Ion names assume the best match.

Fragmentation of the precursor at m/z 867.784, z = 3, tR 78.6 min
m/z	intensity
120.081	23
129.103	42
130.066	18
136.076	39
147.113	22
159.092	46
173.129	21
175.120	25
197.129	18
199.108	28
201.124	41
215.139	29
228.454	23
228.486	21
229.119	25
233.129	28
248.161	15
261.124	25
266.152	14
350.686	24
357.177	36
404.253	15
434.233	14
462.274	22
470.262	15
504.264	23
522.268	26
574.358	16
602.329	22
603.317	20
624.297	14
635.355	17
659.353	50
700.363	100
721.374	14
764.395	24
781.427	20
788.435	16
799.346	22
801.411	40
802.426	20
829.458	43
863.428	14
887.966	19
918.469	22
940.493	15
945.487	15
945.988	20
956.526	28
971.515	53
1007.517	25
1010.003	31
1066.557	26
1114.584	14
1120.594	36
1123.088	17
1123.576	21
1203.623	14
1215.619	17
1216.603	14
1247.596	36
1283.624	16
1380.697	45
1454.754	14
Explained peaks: y1-H2O (129.10), y1 (147.11), a2 (201.12), b2 (229.12), b3 (357.18), b4 (470.26), y18++ (887.97), y19++ (945.49), y19++ isotope (945.99), y20++ (1010.00), y22-NH3++ (1114.58), y22++ (1123.09)
ID: DLQLLEDGDLTVIGDRGTTLSGGQK (highly likely)
Modified residues: none
Elemental formula: C109H185N31O42
Cleavages seen: 7 of 24
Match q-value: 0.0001
Source protein: ATP-binding cassette sub-family C member 4 (ABCC4, O15439)
Order not fixed by the main ion series: D1-L2, G8-Q24
Likely co-fragmented peptide: GAMPPAPVPAGTPAPPGPATMM(+15.99)PDGTLGLTPPTTER [z=4] - y1 (175.12), y6 (700.36), b8 (721.37), y7 (801.41), y9 (971.52), b14 (1215.62), y14 (1454.75)

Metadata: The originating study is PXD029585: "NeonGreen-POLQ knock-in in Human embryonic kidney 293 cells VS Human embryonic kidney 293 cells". Material from Homo sapiens was analysed. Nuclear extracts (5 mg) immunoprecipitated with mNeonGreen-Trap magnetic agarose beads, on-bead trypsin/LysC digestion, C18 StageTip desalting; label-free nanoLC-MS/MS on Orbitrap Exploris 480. The sample: strain: HEK-293T; material: nuclear extract; extract: mNeonGreen-Trap immunoprecipitation. The proteins underwent trypsin digestion. Fragmentation: HCD; instrument: Orbitrap Exploris 480.